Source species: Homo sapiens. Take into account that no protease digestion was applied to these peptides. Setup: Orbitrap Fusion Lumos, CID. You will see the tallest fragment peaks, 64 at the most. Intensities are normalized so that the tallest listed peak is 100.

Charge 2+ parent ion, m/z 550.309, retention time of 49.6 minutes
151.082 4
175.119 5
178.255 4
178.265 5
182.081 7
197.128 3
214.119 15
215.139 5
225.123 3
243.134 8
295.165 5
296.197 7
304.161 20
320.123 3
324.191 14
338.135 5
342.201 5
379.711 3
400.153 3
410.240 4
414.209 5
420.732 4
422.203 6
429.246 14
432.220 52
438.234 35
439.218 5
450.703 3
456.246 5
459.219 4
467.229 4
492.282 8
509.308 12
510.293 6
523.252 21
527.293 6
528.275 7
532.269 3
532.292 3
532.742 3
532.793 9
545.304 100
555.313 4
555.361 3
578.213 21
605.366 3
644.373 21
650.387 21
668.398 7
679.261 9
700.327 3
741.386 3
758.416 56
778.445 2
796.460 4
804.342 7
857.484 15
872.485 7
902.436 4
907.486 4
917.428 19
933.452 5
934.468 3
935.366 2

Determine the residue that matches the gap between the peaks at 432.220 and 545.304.
Subtraction gives 113.084, which matches the residue mass of leucine or isoleucine (L/I) (113.084).

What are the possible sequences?
ELVNVLQER
P(correct): 99%

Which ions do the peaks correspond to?
y_1 (175.119); internal VN (214.119); a_2 (215.139); b_2-H2O (225.123); b_2 (243.134); y_2 (304.161); b_3-H2O (324.191); b_3 (342.201); y_6^2 (379.711); y_3-H2O (414.209); y_7-NH3^2 (420.732); y_7^2 (429.246); y_3 (432.220); b_4-H2O (438.234); b_4-NH3 (439.218); b_4 (456.246); y_4-H2O (527.293); y_4-NH3 (528.275); y_4 (545.304); b_5 (555.313); y_5 (644.373); b_6-H2O (650.387); b_6 (668.398); y_6-NH3 (741.386); y_6 (758.416); b_7-H2O (778.445); b_7 (796.460); y_7 (857.484); b_8-H2O (907.486)

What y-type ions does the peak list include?
y1, y2, y3, y4, y5, y6 and y7.

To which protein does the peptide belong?
General transcription factor IIH subunit 5 (GTF2H5, Q6ZYL4), residues 48 to 56.